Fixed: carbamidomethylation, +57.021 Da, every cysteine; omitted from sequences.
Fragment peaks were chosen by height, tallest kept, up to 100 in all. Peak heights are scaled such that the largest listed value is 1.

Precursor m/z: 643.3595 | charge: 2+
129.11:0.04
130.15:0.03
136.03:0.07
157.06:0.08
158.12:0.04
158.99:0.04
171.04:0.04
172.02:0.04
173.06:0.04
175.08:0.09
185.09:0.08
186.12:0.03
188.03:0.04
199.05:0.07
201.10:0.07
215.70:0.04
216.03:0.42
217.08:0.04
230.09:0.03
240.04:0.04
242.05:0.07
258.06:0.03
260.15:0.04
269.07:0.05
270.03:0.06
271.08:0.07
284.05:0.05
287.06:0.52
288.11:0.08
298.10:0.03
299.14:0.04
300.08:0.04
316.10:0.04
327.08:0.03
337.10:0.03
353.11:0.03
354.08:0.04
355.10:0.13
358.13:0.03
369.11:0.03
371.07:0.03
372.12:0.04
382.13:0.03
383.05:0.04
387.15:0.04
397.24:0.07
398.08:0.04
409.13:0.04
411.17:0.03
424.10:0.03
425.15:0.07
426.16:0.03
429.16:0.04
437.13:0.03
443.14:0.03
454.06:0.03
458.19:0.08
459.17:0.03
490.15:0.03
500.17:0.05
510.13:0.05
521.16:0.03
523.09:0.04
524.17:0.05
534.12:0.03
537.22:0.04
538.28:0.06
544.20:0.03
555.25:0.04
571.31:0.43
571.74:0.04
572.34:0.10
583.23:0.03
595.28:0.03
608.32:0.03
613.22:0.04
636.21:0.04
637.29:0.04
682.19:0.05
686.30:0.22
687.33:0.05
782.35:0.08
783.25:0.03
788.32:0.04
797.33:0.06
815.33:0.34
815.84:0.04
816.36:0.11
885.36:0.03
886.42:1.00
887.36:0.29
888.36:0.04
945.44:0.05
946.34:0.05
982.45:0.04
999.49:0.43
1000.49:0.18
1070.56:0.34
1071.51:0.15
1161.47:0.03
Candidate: TNALAEDLAVLR [secure]
Modified residues: none | Chemical formula: C55H96N16O19 | Monoisotopic mass: 1284.7038 Da | Mass error: +0.5 ppm | Cleavages seen: 10 of 11 | From protein: Methyl-accepting chemotaxis sensory transducer with GAF sensor (Tery_0715, Q118C6) | Taxon: Trichodesmium erythraeum | Precursor neutral mass: 1284.704 Da | Residues the ladder does not order: T1-N2
Fragment matches: y1-H2O = 157.06, y1 = 175.08, a2 = 188.03, b2-NH3 = 199.05, b2 = 216.03, b3-H2O = 269.07, b3-NH3 = 270.03, y2-NH3 = 271.08, b3 = 287.06, y2 = 288.11, a4 = 372.12, b4-H2O = 382.13, b4-NH3 = 383.05, y3 = 387.15, a5 = 443.14, b5-NH3 = 454.06, y4 = 458.19, y4 isotope = 459.17, y5 = 571.31, b6-NH3 = 583.23, y6 = 686.30, y6 isotope = 687.33, y7-H2O = 797.33, y7 = 815.33, y8 = 886.42, y8 isotope = 887.36, y9-NH3 = 982.45, y9 = 999.49, y9 isotope = 1000.49, y10 = 1070.56, y10 isotope = 1071.51

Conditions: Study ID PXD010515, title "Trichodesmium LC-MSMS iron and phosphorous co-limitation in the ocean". organism=Trichodesmium erythraeum IMS101. Sample conditions: strain: IMS101. The protease here was trypsin. Data were collected on Orbitrap Fusion. MS2 resolution: low (0.5 m/z tolerance).